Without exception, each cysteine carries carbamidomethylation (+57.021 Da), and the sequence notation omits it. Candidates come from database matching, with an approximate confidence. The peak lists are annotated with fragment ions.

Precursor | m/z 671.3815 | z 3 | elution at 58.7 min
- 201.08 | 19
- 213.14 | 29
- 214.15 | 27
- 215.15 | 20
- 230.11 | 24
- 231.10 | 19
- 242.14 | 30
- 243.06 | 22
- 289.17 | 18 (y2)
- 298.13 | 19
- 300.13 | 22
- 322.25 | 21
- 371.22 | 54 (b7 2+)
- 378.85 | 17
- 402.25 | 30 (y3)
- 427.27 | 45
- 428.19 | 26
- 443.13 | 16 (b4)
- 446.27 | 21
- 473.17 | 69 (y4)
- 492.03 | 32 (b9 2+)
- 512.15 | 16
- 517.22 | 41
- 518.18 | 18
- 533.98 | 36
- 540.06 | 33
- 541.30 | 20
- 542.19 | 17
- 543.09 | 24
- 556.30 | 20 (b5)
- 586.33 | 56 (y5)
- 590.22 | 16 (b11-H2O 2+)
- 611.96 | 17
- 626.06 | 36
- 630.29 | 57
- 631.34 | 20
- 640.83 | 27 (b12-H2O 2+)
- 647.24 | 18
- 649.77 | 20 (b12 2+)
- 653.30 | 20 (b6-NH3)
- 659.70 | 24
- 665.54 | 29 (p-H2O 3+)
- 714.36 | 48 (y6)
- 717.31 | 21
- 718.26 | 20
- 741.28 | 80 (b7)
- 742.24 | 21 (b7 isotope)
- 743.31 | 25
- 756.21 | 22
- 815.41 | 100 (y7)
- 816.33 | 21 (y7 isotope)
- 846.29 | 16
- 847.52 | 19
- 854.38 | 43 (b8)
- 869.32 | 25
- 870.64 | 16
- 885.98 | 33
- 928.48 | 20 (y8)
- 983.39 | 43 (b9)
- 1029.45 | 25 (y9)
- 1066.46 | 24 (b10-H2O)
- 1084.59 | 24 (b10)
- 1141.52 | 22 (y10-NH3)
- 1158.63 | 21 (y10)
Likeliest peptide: RGQTLNALETLTQLALNR
P(correct): 99%
Alternatives: -
Precursor error: +2.6 ppm; Cleavages seen: 12 of 17; Organism: Bacillus subtilis; Observed mass: 2011.123 Da; Residues the ladder does not order: R1-T4, N6-A7, N17-R18

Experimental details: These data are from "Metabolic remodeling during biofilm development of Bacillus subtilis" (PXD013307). The sample comes from Bacillus subtilis subsp. subtilis NCIB 3610 = ATCC 6051 = DSM 10. Sample conditions: strain: NCIB 3610; material: pellicle biofilm cells; time: 28 h. The proteins were cleaved with trypsin. Fragmentation method: HCD. Low-resolution MS/MS; allow 0.5 m/z on fragment masses.